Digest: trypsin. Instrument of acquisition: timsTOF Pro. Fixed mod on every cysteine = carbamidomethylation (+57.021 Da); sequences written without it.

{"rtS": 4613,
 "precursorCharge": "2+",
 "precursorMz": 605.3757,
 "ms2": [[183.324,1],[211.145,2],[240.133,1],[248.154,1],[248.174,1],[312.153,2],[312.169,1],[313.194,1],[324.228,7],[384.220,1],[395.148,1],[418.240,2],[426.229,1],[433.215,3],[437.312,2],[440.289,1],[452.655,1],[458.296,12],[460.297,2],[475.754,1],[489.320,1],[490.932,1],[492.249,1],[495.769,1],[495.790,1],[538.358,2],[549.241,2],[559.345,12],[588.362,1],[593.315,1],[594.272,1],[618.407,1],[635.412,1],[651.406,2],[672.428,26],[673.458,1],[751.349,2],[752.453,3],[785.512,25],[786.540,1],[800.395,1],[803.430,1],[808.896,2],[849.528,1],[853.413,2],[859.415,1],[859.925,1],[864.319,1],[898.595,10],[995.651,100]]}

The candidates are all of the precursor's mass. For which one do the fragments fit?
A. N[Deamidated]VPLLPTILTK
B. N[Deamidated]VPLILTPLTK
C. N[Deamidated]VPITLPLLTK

B: N[Deamidated]VPLILTPLTK. Matched fragment ions of the b and y series: 5 for A, 9 for B and 4 for C.

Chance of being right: 0.98
Labelled peaks: 211.145: internal PL | 312.153: b3 | 324.228: internal PLI | 437.312: internal PLIL | 440.289: y4-H2O | 458.296: y4 | 489.320: y9-H2O++ | 538.358: internal PLILT | 559.345: y5 | 635.412: internal PLILTP | 651.406: b6 | 672.428: y6 | 752.453: b7 | 785.512: y7 | 898.595: y8 | 995.651: y9